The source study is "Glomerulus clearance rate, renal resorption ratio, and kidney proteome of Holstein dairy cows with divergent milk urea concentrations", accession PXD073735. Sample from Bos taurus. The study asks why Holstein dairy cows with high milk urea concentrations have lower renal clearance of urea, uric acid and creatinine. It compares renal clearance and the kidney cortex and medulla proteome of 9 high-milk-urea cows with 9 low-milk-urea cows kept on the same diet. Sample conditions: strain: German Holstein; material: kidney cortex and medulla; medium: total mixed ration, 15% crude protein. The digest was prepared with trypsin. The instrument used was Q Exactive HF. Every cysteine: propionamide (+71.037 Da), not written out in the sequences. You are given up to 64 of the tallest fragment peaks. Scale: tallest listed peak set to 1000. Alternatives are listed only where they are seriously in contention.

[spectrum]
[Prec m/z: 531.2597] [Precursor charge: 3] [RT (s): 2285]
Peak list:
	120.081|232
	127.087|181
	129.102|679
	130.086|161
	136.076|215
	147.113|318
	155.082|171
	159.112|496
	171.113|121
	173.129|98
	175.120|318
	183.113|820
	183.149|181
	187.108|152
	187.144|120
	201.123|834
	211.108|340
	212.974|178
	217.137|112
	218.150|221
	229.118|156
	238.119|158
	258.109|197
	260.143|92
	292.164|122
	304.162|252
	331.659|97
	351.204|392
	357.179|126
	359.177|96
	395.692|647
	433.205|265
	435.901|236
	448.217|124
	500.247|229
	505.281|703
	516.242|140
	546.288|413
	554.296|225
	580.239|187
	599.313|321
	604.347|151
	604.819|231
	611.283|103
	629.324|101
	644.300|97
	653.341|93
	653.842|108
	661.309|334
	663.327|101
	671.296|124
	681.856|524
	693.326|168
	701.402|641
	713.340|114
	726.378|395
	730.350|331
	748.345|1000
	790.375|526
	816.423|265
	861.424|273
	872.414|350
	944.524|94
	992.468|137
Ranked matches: {"SVQESGTLPLM[Oxidation]EER": "99%"}
Mods: oxidation on M11
Monoisotopic mass: 1590.7559 Da
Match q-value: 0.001
Source protein: Kinesin family member 13B (KIF13B, A0A3Q1NM85)
Position in protein: 1174-1187
Organism: Bos taurus
Residues the ladder does not order: S1-V2, Q3-L8
Labelled peaks: 175.120 = y1, 304.162 = y2, 433.205 = y3, 580.239 = y4, 693.326 = y5, 790.375 = y6, 395.692 = y6++, 187.108 = b2, 516.242 = y4-CH4SO, 629.324 = y5-CH4SO, 726.378 = y6-CH4SO, 671.296 = b7-H2O, 159.112 = a2
Probable second peptide in the scan: EVGPTYKDPVCLAK, charge 3, m/z 530.95; its peaks: 147.113 = y1, 218.150 = y2, 229.118 = b2, 505.281 = y4, 604.347 = y5, 701.402 = y6, 944.524 = y8